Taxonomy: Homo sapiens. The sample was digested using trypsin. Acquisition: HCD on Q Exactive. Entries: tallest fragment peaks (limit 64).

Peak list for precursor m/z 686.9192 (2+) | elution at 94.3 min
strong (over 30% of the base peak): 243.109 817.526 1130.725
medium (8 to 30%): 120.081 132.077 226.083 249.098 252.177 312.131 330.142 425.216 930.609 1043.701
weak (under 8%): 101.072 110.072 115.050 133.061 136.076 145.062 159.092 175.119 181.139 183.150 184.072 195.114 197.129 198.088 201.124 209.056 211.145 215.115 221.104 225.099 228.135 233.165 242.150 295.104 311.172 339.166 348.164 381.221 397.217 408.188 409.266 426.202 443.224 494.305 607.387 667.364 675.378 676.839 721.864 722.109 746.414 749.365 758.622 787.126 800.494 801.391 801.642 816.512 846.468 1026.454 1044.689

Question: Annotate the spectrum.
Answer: 181.139 y1, 252.177 y2, 381.221 y3, 494.305 y4, 607.387 y5, 817.526 y7, 409.266 y7++, 930.609 y8, 1043.701 y9, 1130.725 y10, 243.109 b2, 330.142 b3, 443.224 b4, 800.494 y7-NH3, 225.099 b2-H2O, 226.083 b2-NH3, 312.131 b3-H2O, 425.216 b4-H2O, 426.202 b4-NH3, 215.115 a2, 183.150 internal-IP-CO, 201.124 internal-SL, 211.145 internal-IP, 101.072 Q immonium

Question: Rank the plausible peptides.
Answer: NQSLIPLLLEAR[+6.0201] [very high, 99%]

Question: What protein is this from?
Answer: Ankyrin repeat domain-containing protein 22 (ANKRD22, Q5VYY1), residues 147 to 158.